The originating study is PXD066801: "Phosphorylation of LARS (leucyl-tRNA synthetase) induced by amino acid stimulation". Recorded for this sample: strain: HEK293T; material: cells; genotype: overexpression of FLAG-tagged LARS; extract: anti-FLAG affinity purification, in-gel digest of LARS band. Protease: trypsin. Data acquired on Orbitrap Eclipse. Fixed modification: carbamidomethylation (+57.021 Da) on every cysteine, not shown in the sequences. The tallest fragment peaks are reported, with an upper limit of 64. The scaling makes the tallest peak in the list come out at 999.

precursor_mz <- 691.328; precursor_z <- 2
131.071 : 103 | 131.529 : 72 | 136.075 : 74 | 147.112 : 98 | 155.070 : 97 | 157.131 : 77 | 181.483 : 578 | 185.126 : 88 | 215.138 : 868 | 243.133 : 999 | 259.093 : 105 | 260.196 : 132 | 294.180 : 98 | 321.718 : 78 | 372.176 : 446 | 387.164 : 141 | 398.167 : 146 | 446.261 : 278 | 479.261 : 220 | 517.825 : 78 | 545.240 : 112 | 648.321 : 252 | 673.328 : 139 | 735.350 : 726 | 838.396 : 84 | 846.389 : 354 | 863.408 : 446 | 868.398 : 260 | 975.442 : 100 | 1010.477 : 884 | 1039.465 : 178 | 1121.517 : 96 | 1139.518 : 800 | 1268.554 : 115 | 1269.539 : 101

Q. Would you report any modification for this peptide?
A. No.

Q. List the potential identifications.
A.
* LEEFQSSDGEIK	0.99

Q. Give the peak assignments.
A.
- y1, 147.112
- a2, 215.138
- b2, 243.133
- int. EE, 259.093
- y2, 260.196
- b3, 372.176
- y4, 446.261
- y6, 648.321
- y7, 735.350
- y8-17, 846.389
- y8, 863.408
- y9, 1010.477
- y10-18, 1121.517
- y10, 1139.518
- y11, 1268.554

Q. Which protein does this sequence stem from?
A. DNA replication licensing factor MCM6 (MCM6, Q14566), residues 34 to 45.

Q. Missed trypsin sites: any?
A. No, none.